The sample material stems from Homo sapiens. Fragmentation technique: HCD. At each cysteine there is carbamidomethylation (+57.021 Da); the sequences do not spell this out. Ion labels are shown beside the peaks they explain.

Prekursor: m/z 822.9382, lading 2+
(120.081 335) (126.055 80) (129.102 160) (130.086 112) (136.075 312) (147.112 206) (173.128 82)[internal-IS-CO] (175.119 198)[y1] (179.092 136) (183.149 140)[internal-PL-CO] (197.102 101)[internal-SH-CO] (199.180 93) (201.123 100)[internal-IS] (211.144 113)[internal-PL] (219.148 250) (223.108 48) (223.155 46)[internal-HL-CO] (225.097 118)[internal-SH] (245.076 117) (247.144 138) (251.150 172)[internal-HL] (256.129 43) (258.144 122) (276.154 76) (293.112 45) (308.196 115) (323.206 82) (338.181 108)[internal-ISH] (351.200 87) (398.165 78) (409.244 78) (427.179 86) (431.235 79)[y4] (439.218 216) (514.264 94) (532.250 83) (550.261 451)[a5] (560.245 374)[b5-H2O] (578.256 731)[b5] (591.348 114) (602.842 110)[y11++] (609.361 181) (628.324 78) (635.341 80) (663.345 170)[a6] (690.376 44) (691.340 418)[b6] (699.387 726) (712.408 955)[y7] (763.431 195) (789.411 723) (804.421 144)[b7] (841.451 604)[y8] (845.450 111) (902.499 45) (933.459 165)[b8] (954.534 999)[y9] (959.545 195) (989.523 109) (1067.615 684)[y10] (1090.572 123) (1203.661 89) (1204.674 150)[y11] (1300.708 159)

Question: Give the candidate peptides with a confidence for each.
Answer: [-17.0265]-QEISHLIEPLANAAR (99%)

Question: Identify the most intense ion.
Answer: Identity of m/z 954.534: y9 - the last 9 residues (IEPLANAAR), charge 1+.